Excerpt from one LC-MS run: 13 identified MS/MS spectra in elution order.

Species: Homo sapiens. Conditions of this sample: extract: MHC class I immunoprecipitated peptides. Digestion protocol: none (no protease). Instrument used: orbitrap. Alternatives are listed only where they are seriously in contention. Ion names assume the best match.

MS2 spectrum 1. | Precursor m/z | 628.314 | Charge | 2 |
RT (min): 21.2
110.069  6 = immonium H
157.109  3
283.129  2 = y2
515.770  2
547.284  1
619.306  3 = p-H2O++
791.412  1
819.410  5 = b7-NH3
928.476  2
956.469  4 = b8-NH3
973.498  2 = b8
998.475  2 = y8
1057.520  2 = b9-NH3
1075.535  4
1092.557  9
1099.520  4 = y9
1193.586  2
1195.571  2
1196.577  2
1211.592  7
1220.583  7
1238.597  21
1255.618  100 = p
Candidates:
#1 RTFTRSSHTY | 0.90
Molecular formula: C54H82N18O17 | Monoisotopic mass: 1254.6105 Da | Source protein: Filamin-C (FLNC, Q14315) | Residues whose order the peaks leave open: F3-H8, T9-Y10

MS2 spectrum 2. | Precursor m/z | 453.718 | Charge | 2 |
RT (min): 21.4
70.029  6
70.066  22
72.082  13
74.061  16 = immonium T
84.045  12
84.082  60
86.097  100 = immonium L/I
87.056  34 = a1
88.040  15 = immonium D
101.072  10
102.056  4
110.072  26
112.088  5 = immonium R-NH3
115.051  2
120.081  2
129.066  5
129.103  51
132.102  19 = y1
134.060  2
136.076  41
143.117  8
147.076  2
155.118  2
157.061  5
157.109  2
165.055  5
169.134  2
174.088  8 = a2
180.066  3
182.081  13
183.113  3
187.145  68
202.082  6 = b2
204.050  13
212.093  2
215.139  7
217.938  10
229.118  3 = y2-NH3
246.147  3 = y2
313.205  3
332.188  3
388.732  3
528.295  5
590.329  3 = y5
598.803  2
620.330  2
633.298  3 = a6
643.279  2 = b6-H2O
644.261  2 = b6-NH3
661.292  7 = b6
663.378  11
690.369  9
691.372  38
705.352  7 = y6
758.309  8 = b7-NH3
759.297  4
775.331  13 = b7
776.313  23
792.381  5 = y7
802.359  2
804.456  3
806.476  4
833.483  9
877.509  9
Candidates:
#1 NSDRSTNL | 0.99
Molecular formula: C34H59N13O16 | Monoisotopic mass: 905.4203 Da | Source protein: Scaffold attachment factor B1 (SAFB, Q15424) | Residues whose order the peaks leave open: R4-T6

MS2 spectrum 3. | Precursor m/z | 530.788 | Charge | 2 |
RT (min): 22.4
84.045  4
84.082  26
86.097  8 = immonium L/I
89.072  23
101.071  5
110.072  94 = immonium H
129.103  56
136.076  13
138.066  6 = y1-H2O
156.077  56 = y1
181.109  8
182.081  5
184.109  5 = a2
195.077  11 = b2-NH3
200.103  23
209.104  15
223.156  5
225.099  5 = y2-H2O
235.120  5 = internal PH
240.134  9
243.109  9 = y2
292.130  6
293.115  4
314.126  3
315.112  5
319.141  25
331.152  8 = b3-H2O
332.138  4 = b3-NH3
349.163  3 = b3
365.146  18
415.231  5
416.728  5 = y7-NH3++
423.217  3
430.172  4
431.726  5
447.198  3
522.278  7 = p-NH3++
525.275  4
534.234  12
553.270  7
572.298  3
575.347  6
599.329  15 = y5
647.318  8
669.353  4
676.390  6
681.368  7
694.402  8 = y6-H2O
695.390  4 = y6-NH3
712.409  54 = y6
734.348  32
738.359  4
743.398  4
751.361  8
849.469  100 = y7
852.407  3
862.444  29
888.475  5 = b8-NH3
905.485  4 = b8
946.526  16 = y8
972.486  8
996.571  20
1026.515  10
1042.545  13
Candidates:
#1 NPHIRVTSH | 0.99
Molecular formula: C45H73N17O13 | Monoisotopic mass: 1059.5574 Da | Source protein: Ubiquitin-like modifier-activating enzyme 1 (UBA1, P22314) | Residues whose order the peaks leave open: R5-T7
Another precursor seems to contribute: AQKSISQHY, 2+, precursor 531.27. Ions: 182.081: y1; 200.103: b2; 319.141: y2; 415.231: b4; 447.198: y3; 534.234: y4; 647.318: y5; 734.348: y6; 862.444: y7

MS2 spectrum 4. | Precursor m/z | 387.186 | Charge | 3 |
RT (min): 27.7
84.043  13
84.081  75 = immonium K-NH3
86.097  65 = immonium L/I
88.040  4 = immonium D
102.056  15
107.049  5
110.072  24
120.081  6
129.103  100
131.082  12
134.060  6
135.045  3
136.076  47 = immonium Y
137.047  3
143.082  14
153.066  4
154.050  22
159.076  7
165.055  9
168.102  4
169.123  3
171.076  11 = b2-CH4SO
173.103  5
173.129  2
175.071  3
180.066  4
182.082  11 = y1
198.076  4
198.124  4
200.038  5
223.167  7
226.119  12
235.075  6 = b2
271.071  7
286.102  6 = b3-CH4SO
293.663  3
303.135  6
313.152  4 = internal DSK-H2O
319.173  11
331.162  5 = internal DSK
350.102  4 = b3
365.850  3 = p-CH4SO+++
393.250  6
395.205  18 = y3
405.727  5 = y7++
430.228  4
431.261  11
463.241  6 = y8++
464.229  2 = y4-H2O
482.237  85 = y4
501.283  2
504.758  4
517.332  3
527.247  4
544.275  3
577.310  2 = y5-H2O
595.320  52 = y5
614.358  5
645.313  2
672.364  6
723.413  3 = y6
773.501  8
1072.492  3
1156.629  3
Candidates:
#1 SM(ox)DSKLSGRY | 0.99
Molecular formula: C47H78N14O18S | Monoisotopic mass: 1158.5339 Da | Source protein: Small acidic protein (SMAP, O00193) | Residues whose order the peaks leave open: S1-M2, G8-R9

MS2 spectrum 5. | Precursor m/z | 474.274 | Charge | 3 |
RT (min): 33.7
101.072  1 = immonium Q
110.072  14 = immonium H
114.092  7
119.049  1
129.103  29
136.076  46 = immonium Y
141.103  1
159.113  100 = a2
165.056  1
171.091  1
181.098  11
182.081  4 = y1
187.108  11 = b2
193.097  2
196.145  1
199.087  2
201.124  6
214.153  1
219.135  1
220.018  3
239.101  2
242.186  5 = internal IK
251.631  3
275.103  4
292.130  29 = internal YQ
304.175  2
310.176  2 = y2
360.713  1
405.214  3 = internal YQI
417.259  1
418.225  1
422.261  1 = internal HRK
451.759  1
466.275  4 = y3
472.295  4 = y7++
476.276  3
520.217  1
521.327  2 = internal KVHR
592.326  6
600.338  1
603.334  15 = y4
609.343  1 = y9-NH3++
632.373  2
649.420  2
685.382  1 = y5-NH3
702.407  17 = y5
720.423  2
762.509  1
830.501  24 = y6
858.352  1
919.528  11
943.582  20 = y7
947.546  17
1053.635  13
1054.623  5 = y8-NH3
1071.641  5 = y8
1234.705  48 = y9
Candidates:
#1 SVYQIKVHRKY | 0.99
Molecular formula: C66H105N19O16 | Monoisotopic mass: 1419.7987 Da | Source protein: Cytoplasmic dynein 1 heavy chain 1 (DYNC1H1, Q14204) | Residues whose order the peaks leave open: S1-V2

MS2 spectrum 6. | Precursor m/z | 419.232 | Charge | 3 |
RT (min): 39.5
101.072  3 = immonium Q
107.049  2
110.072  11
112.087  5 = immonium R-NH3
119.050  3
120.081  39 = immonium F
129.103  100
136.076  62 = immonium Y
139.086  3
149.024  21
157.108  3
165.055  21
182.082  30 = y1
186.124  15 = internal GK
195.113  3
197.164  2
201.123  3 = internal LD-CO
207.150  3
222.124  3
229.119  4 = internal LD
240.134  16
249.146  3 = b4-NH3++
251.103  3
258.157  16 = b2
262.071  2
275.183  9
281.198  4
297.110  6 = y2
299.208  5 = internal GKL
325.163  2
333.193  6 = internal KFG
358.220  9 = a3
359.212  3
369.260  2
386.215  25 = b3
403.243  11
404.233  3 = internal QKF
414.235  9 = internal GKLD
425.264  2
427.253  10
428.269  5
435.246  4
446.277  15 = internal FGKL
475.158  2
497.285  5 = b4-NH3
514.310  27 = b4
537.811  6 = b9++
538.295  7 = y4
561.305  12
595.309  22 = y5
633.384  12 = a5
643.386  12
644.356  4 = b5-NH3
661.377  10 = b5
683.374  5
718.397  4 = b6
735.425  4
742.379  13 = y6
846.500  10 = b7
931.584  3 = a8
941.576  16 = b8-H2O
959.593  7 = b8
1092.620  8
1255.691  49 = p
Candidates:
#1 RTQKFGKLDY | 0.99
Molecular formula: C57H90N16O16 | Monoisotopic mass: 1254.6721 Da | Source protein: Arylsulfatase K (ARSK, Q6UWY0) | Residues whose order the peaks leave open: R1-T2

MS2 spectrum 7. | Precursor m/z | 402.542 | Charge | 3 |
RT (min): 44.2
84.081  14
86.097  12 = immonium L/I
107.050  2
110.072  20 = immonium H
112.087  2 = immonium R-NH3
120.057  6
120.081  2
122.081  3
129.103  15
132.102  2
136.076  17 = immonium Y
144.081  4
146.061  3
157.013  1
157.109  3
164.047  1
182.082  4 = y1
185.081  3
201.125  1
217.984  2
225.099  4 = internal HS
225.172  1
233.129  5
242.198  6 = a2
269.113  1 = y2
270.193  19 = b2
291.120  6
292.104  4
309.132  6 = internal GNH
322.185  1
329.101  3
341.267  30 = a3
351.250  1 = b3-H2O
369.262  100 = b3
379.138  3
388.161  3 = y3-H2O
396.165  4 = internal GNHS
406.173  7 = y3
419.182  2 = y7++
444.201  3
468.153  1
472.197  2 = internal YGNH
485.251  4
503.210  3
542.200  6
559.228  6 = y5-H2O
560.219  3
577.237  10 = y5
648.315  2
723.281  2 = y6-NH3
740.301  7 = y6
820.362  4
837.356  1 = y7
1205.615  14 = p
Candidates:
#1 RLVPYGNHSY | 0.99
Molecular formula: C55H80N16O15 | Monoisotopic mass: 1204.5989 Da | Source protein: Beclin-1 (BECN1, Q14457) | Residues whose order the peaks leave open: R1-L2, G6-N7

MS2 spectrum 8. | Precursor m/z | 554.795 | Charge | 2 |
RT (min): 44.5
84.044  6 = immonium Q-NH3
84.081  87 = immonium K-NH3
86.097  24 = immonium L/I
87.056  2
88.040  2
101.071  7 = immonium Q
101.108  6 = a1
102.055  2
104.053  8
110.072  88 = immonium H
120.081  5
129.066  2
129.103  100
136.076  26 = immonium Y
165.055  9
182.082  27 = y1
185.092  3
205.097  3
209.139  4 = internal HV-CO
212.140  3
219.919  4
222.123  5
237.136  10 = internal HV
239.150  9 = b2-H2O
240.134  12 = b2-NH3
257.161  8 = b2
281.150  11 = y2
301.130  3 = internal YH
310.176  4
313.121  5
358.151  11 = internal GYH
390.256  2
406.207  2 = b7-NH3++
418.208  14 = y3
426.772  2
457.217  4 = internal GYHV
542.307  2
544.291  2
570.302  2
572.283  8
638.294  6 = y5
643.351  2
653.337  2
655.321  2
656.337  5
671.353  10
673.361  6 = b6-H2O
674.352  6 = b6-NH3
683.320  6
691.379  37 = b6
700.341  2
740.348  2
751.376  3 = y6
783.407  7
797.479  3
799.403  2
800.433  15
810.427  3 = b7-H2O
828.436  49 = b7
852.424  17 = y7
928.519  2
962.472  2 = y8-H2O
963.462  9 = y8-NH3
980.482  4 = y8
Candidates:
#1 KQTLGYHVY | 0.99
Molecular formula: C52H77N13O14 | Monoisotopic mass: 1107.5713 Da | Source protein: Nardilysin (NRDC, O43847) | Residues whose order the peaks leave open: G5-Y6

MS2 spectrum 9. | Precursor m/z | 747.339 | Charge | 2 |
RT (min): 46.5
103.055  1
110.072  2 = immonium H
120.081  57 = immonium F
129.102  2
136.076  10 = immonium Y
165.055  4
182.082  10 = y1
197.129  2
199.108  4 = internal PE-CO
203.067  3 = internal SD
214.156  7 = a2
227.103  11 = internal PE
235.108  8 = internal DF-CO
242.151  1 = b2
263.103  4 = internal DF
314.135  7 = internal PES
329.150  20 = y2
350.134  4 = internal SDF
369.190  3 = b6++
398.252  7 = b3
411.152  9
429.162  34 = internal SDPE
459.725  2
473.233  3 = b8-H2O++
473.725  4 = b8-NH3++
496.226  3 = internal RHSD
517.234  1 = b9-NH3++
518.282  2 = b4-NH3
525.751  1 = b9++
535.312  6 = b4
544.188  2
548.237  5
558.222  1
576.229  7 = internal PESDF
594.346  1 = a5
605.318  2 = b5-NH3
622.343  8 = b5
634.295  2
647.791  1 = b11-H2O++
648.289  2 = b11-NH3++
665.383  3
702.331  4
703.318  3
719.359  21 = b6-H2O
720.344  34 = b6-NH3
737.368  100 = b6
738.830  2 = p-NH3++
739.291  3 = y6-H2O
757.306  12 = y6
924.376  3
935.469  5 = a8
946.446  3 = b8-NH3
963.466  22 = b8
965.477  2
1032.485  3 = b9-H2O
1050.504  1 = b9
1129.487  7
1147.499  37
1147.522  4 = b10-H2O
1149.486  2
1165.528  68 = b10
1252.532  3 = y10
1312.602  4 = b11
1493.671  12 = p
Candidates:
#1 QIRHSDPESDFY | 0.99
Molecular formula: C65H92N18O23 | Monoisotopic mass: 1492.6583 Da | Source protein: STAGA complex 65 subunit gamma (SUPT7L, O94864) | Residues whose order the peaks leave open: Q1-I2, P7-E8

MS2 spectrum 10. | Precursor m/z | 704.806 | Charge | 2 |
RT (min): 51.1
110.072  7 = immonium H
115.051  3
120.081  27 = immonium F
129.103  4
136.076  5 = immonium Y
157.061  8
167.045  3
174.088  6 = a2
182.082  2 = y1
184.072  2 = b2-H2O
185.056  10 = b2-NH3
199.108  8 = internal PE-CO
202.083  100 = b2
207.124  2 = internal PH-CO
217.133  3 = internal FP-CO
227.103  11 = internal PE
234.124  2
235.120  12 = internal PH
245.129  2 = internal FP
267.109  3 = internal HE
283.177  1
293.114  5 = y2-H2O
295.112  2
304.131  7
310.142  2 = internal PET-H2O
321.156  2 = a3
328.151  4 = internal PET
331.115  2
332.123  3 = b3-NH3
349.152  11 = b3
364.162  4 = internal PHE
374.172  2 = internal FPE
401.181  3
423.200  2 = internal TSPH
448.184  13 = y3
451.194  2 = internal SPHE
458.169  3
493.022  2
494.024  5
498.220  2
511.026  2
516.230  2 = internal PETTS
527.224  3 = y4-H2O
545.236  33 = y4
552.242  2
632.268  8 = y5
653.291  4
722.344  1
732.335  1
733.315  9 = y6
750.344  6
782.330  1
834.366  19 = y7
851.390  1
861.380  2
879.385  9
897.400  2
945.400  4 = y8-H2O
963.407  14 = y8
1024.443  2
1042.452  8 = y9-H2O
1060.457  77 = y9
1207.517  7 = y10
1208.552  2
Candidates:
#1 SNFPETTSPHEY | 0.99
Molecular formula: C62H85N15O23 | Monoisotopic mass: 1407.5943 Da | Source protein: NBAS subunit of NRZ tethering complex (NBAS, A2RRP1) | Residues whose order the peaks leave open: S1-N2, H10-E11

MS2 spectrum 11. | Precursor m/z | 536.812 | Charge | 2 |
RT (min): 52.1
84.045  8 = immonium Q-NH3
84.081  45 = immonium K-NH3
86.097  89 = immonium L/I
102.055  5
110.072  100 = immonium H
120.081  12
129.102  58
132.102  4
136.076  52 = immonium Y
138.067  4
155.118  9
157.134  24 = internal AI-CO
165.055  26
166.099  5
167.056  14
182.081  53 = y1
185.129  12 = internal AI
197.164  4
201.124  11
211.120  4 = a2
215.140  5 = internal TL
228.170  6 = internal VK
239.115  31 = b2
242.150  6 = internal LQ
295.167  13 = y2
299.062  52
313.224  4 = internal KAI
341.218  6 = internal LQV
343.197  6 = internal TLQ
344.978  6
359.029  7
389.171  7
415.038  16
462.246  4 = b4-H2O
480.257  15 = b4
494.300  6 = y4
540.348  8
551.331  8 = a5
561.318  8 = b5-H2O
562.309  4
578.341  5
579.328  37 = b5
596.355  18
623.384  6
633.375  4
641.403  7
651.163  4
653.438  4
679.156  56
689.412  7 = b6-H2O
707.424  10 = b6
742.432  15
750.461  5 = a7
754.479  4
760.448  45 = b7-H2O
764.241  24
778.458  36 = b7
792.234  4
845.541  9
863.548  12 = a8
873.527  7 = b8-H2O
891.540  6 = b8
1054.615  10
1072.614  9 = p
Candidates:
#1 HTLQVKAIY | 0.99
Molecular formula: C50H81N13O13 | Monoisotopic mass: 1071.6077 Da | Source protein: Structural maintenance of chromosomes flexible hinge domain-containing protein 1 (SMCHD1, A6NHR9) | Residues whose order the peaks leave open: H1-T2, L3-Q4

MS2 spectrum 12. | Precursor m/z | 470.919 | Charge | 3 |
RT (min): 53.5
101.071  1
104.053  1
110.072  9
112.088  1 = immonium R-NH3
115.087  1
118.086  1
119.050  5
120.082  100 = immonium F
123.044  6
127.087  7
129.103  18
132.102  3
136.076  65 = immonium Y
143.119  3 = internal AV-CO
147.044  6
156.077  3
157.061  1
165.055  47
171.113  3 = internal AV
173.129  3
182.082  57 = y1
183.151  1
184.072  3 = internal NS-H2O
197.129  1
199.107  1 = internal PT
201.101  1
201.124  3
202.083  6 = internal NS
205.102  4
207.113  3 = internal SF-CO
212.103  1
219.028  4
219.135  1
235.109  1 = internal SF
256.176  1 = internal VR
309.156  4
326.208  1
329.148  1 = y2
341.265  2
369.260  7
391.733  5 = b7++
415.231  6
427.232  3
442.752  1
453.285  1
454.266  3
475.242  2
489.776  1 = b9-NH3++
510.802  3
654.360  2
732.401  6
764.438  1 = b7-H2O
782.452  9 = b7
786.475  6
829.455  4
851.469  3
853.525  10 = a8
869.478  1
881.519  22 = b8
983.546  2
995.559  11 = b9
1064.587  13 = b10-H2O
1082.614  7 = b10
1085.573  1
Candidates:
#1 KVREPTAVNSFY | 0.90
Molecular formula: C64H99N17O19 | Monoisotopic mass: 1409.7303 Da | Source protein: Coiled-coil domain-containing protein 14 (CCDC14, Q49A88) | Residues whose order the peaks leave open: K1-A7

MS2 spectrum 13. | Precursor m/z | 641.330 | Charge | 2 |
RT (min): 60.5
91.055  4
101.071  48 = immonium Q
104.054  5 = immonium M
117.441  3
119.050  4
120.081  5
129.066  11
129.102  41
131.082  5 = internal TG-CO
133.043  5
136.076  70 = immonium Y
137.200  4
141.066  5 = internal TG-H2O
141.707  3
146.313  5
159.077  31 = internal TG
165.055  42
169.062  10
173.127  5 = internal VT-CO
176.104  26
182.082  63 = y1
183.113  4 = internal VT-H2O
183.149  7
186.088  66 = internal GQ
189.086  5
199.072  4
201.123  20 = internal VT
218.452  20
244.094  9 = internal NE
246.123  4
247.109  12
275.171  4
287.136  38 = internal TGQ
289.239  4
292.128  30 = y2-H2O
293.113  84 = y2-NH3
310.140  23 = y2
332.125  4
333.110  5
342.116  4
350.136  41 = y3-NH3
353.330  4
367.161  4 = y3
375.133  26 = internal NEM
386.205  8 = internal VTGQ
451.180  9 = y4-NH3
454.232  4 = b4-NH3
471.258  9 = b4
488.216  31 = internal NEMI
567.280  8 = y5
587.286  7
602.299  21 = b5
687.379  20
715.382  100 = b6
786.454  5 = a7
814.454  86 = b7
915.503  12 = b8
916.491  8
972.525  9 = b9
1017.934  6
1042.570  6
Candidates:
#1 KVNEMIVTGQY | 0.99
Molecular formula: C56H92N14O18S | Monoisotopic mass: 1280.6435 Da | Source protein: Large ribosomal subunit protein bL21m (MRPL21, Q7Z2W9) | Residues whose order the peaks leave open: K1-E4